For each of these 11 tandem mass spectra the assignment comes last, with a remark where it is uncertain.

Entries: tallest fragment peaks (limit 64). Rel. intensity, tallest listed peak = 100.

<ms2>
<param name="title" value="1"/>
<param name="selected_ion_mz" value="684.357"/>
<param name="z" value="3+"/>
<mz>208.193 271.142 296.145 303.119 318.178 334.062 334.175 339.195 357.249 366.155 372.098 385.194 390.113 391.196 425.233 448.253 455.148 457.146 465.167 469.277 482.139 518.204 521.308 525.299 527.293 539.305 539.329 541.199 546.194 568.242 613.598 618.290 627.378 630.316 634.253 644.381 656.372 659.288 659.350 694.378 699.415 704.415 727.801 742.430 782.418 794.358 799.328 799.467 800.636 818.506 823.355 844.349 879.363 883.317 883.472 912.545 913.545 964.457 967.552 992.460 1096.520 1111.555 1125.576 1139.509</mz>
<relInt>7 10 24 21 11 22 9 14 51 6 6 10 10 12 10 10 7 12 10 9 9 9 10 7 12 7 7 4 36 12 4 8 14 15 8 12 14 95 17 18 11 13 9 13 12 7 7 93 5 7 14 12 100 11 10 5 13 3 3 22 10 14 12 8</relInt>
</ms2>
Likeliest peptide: M[+15.9949]GGS[-18.0106]SGALYGLFLTAAAQPLK, 0.20; or M[+15.9949]GGSS[-18.0106]GALYGLFLTAAAQPLK, 0.20
Labelled peaks for the first candidate: {"int. GLF": 318.178, "int. LYG": 334.175, "y3": 357.249, "b6-H2O": 457.146, "a7": 518.204, "y10-H2O^2+": 521.308, "y5-NH3": 539.329, "b7": 546.194, "y6": 627.378, "b8": 659.288, "y8": 799.467, "b10": 879.363, "y9": 912.545, "a11": 964.457, "b11": 992.460, "b12": 1139.509}

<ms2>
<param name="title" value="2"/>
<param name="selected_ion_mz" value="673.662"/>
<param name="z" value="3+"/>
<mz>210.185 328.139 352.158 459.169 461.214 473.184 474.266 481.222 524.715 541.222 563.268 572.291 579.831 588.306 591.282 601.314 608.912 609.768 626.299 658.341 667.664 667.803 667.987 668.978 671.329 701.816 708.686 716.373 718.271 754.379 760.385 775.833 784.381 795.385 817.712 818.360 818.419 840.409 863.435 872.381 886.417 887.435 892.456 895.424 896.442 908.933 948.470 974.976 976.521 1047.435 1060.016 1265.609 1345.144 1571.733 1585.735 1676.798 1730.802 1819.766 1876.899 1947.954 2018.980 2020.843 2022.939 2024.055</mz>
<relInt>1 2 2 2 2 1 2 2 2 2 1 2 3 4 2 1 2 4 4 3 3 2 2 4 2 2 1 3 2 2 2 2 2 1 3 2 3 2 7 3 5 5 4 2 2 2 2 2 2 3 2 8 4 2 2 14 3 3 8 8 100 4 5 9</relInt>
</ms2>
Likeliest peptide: unassigned

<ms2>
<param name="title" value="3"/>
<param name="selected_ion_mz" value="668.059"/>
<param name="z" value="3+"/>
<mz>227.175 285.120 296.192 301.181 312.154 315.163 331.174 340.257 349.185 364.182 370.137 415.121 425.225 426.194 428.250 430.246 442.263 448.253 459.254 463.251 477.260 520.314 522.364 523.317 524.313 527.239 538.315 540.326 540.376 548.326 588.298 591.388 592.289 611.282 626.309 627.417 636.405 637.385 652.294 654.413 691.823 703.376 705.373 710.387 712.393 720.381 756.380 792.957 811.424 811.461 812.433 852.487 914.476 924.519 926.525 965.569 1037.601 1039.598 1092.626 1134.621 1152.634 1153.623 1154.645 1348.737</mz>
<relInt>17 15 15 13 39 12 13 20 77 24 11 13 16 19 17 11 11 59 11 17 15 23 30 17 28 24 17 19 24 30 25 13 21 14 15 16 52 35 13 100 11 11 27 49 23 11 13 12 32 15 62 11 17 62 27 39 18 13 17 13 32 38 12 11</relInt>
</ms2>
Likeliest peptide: IIIVTNPVDILTYVVW[+15.9949]K, 0.75
Labelled peaks: {"b2": 227.175, "int. PVD": 312.154, "int. VTN": 315.163, "y2-H2O": 331.174, "b3": 340.257, "y2": 349.185, "int. NPVD": 426.194, "int. IVTN": 428.250, "y3-H2O": 430.246, "y3": 448.253, "int. TYVV": 463.251, "b5-H2O": 522.364, "b5": 540.376, "b6-H2O": 636.405, "b6-NH3": 637.385, "b6": 654.413, "y5": 710.387, "y6": 811.424, "y7": 924.519, "b9": 965.569, "y8": 1037.601, "y9-H2O": 1134.621, "y9": 1152.634, "y11": 1348.737}

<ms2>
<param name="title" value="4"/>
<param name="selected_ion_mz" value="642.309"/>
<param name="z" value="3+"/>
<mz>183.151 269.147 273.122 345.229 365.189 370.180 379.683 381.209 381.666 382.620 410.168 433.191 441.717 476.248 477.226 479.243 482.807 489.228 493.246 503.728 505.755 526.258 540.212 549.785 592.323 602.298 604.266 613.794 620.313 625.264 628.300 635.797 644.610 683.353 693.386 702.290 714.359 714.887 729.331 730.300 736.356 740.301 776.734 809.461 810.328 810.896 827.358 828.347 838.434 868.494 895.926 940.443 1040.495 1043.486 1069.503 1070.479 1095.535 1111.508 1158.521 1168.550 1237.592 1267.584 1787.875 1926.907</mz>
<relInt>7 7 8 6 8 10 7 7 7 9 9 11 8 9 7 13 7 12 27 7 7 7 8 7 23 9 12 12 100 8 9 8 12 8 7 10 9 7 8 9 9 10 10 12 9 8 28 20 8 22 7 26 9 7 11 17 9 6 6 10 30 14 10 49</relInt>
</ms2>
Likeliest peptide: HGGSAPLHVELPTC[+57.0215]MYR, 0.90
Intensity explained: 35%
Labelled peaks: {"b8-H2O^2+": 370.180, "b6-H2O": 489.228, "b10^2+": 493.246, "b11^2+": 549.785, "a7": 592.323, "b7-H2O": 602.298, "b7": 620.313, "y5": 730.300, "y6-NH3": 810.328, "y6": 827.358, "b9-H2O": 838.434, "y7": 940.443, "y9": 1168.550, "y16": 1787.875}

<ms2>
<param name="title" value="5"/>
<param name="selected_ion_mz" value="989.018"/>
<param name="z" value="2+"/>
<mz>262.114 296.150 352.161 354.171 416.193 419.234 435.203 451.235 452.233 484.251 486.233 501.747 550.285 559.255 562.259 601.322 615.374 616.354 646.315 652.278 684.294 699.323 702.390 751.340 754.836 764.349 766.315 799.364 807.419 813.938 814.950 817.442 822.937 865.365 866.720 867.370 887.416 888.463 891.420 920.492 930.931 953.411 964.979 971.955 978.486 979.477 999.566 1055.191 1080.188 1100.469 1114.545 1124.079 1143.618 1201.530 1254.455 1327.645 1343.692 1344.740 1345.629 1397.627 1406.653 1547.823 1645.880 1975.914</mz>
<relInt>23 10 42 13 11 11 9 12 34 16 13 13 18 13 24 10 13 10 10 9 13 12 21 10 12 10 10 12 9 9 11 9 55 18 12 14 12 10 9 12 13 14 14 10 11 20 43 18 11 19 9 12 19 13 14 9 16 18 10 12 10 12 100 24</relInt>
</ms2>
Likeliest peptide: FGGAPGFSLGSPLSSPVFPR, 0.85
Intensity explained: 20%
Labelled peaks: {"b3": 262.114, "y3": 419.234, "y6": 702.390, "y16-H2O^2+": 813.938, "y16^2+": 822.937, "b10": 891.420, "b11": 978.486, "y9": 999.566, "y11": 1143.618, "y15": 1547.823}

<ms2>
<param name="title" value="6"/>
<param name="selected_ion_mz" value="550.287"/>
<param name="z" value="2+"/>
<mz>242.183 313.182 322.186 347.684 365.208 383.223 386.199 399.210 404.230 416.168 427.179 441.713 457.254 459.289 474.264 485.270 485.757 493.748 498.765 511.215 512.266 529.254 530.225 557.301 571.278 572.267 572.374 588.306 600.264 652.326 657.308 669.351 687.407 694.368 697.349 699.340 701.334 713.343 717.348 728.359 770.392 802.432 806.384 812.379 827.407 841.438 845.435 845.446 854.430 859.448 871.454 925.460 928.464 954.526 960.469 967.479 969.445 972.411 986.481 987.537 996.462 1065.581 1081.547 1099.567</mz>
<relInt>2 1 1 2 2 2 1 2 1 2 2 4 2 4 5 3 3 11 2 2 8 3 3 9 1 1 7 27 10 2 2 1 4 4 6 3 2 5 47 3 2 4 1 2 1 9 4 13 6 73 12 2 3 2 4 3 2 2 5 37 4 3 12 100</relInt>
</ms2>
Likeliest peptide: [+26.0157]-LDKENAIDR, 0.15; or [+26.0157]-LDKENALDR, 0.15
Labelled peaks for the first candidate: {"b3": 383.223, "y3-NH3": 386.199, "y4": 474.264, "b4": 512.266, "y5-NH3": 571.278, "y5": 588.306, "a6": 669.351, "b6": 697.349, "y6-H2O": 699.340, "y6": 717.348, "y7": 845.446, "b8": 925.460, "y8": 960.469, "prec": 1099.567}

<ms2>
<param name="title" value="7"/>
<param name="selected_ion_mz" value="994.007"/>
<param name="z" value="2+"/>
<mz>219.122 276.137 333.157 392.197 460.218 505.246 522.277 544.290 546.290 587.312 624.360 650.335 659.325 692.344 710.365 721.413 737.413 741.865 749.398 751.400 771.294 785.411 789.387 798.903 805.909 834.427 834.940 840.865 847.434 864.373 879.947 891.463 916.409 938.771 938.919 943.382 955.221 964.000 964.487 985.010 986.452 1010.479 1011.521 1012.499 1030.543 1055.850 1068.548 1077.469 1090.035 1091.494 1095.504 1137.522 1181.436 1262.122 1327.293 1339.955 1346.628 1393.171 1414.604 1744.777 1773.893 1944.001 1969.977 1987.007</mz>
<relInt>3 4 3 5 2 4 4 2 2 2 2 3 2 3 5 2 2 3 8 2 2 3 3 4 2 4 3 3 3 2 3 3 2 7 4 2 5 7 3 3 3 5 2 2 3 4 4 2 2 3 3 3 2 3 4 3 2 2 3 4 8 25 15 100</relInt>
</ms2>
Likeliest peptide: NVHK[+43.0058]QVVEGGYEVLNMK, 0.40
Labelled peaks: {"y3": 392.197, "b4-NH3": 505.246, "b4": 522.277, "b10^2+": 546.290, "y5-NH3": 587.312, "b5": 650.335, "b12^2+": 692.344, "a6": 721.413, "b13^2+": 741.865, "b6": 749.398, "prec-H2O^2+": 985.010, "y9": 1010.479, "y15": 1773.893, "prec": 1987.007}

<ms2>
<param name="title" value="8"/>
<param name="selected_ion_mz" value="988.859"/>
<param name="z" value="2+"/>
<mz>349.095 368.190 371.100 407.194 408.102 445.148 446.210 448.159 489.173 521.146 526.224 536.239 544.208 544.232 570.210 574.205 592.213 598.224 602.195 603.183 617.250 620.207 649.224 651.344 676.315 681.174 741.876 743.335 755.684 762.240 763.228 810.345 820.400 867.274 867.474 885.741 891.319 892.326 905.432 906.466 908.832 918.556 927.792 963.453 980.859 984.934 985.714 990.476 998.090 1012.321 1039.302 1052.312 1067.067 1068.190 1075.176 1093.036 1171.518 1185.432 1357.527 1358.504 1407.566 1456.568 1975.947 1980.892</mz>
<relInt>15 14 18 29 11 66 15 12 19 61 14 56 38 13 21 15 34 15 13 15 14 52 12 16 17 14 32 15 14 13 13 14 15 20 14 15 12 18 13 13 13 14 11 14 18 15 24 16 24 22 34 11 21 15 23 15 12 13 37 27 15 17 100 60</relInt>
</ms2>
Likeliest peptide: C[+57.0215]GDGMVC[+57.0215]SN[+0.9840]GEC[+57.0215]IEMEK, 0.40
Labelled peaks: {"y3": 407.194, "b5": 521.146, "y4": 536.239, "b6-H2O": 602.195, "b6": 620.207, "b7-H2O": 762.240, "b8": 867.274, "y16^2+": 908.832, "b10": 1039.302, "y11": 1357.527, "y12": 1456.568}

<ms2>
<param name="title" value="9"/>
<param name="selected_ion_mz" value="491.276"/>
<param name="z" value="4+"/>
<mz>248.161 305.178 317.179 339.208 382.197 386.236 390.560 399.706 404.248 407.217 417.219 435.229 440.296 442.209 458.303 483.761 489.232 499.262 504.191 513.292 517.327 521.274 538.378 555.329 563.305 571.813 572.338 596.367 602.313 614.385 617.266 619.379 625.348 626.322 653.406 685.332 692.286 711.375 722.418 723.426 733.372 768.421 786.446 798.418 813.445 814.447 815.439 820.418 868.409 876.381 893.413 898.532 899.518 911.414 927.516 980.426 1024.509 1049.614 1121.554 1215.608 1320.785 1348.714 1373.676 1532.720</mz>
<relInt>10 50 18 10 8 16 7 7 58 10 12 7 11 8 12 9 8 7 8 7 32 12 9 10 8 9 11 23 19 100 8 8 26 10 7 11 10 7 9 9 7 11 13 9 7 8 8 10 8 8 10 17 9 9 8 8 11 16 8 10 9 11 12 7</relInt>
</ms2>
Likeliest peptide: KLRS[+79.9663]VSC[+57.0215]LKPVPIVGTK, 0.60; or KLRSVS[+79.9663]C[+57.0215]LKPVPIVGTK, 0.15
Labelled peaks for the first candidate: {"y2": 248.161, "y3": 305.178, "y4-H2O": 386.236, "y4": 404.248, "b7-H3PO4^2+": 407.217, "b10^3+": 417.219, "y5": 517.327, "y6-H2O": 596.367, "y6": 614.385, "b6-H3PO4": 653.406, "b6-H2O": 733.372, "b7-H3PO4": 813.445, "b7-H3PO4 M+1": 814.447, "b7": 911.414, "b11": 1348.714}

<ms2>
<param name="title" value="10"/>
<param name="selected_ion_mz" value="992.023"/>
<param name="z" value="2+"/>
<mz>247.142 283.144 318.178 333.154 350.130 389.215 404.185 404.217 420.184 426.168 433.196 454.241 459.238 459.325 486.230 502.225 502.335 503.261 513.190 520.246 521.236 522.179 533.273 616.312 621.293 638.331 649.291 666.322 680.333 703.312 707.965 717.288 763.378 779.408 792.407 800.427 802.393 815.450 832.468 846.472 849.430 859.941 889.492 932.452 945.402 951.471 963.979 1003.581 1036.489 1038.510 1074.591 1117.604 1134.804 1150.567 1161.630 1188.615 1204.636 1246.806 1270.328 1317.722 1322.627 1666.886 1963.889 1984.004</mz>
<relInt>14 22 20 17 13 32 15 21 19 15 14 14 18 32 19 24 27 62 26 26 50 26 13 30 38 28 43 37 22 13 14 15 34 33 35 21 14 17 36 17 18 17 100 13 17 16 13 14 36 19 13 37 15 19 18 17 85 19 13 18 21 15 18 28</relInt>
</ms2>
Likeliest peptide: VFANAYLSDLGGC[+57.0215]IKALK[+43.0058], 0.85; or VFANAYLSDLGGC[+57.0215]IK[+43.0058]ALK, 0.05
Intensity explained: 41%
Labelled peaks for the first candidate: {"b2": 247.142, "b3": 318.178, "int. FAN": 333.154, "int. ANAY": 420.184, "int. GC[+57.0215]IK": 459.238, "b5-NH3": 486.230, "y4": 502.335, "b5": 503.261, "a6": 638.331, "b6-NH3": 649.291, "b6": 666.322, "b7": 779.408, "y7-NH3": 815.450, "y7": 832.468, "y16-H2O^2+": 859.941, "y8": 889.492, "y10": 1117.604, "y11": 1204.636, "y12": 1317.722}

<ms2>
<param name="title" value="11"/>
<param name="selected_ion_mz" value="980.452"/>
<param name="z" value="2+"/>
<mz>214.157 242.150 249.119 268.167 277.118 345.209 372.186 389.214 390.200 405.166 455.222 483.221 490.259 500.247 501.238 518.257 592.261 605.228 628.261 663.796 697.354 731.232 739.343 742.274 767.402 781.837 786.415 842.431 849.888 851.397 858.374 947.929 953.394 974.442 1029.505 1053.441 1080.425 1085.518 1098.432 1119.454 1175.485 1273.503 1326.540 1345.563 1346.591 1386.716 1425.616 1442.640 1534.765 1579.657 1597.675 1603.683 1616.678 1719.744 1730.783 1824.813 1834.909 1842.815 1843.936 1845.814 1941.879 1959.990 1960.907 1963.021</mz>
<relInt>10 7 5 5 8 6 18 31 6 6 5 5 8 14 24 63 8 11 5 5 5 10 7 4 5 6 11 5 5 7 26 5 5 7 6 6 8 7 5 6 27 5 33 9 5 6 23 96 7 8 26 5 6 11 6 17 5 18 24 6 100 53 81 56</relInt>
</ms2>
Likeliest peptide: QIFEPGLGMEHC[+57.0215]DTLNV, 0.99
Intensity explained: 43%
Labelled peaks: {"a2": 214.157, "b2": 242.150, "int. FE": 277.118, "y3": 345.209, "b3-NH3": 372.186, "b3": 389.214, "int. IFE": 390.200, "b4-H2O": 500.247, "b4-NH3": 501.238, "b4": 518.257, "b7-H2O": 767.402, "b8": 842.431, "y7": 858.374, "b10-NH3": 1085.518, "y10": 1175.485, "y12": 1345.563, "y13-NH3": 1425.616, "y13": 1442.640, "b14-H2O": 1597.675, "b16-H2O": 1824.813, "b16": 1842.815}

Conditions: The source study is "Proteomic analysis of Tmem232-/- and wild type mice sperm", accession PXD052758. This one is from Mus musculus. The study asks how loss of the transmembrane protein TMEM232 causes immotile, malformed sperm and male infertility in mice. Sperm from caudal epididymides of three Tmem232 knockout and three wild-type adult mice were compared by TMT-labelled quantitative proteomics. Protease used: trypsin. The peptides were measured on timsTOF Pro. These are deconvoluted peaks, so an ion of higher charge, the precursor included, can appear at its 1+ m/z.